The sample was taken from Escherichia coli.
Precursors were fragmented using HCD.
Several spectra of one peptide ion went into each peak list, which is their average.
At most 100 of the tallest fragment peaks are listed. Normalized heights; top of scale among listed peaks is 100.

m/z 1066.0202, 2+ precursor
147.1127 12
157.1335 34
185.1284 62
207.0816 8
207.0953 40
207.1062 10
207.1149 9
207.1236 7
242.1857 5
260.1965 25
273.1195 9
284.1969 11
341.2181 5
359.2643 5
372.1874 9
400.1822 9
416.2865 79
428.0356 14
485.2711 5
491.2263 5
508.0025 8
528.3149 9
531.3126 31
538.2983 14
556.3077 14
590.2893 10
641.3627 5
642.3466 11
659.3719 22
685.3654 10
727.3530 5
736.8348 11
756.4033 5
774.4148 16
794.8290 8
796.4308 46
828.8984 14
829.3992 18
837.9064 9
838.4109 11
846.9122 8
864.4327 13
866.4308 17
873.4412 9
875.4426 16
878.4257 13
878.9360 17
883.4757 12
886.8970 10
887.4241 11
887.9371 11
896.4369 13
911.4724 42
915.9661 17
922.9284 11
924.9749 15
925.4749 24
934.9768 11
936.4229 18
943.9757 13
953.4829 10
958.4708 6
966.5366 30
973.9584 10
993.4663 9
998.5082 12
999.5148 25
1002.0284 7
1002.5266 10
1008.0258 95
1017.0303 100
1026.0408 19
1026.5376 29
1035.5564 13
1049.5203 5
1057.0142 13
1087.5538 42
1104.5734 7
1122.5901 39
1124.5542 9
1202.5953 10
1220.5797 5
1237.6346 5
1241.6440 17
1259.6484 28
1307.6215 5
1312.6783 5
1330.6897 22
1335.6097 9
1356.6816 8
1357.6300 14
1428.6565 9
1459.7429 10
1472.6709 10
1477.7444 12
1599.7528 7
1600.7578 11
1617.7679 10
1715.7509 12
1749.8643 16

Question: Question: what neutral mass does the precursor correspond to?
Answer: 2130.026 Da [(m/z − 1.00728) × 2].

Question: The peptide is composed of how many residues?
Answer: The peptide has 21 residues.

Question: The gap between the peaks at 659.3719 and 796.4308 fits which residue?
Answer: It works out to 137.0589, which fits histidine (H) (residue mass 137.0589).

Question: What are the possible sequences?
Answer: AIVGSGAFAHSS[Phospho]GIHQDGVLK
Reliability: 0.98

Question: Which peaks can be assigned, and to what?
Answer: precursor-H3PO4^2 (1017.0303), y4 (416.2865), b2 (185.1284), y7 (796.4308), b10 (911.4724), y11-H3PO4 (1122.5901), a2 (157.1335), y5 (531.3126), y9 (966.5366), y12-H3PO4 (1259.6484), y2 (260.1965), y19-H3PO4^2 isotope (925.4749), y6 (659.3719), y13-H3PO4 (1330.6897), b19^2 (936.4229), y18-H3PO4^2 (875.4426), b9 (774.4148), y18-H3PO4 (1749.8643), y19-H3PO4^2 (924.9749), y12 (1357.6300), b7 (556.3077), b7-H2O (538.2983), b20-H3PO4^2 (943.9757), y10-H3PO4 (1035.5564), precursor-H2O^2 (1057.0142), a10 (883.4757), y14-H3PO4 (1477.7444), y1 (147.1127), b11 (998.5082), b17 (1715.7509), b15^2 (736.8348), y6-NH3 (642.3466), b3 (284.1969), b18-H3PO4^2 isotope (838.4109), b17-H3PO4 (1617.7679), b8-H2O (685.3654), b18^2 (886.8970), b15 (1472.6709), y19^2 (973.9584), b14 (1335.6097), y13 (1428.6565), b18-H3PO4^2 (837.9064), int(QDGV) (400.1822), b13-H3PO4 (1124.5542), int(GSGA) (273.1195), a7 (528.3149), b6 (485.2711), b14-H3PO4 (1237.6346), y2-H2O (242.1857), y3 (359.2643), b9-H2O (756.4033), b4 (341.2181), a14 (1307.6215), y6-H2O (641.3627)

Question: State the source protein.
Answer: 2-isopropylmalate synthase (leuA, P09151), residues 286 to 306.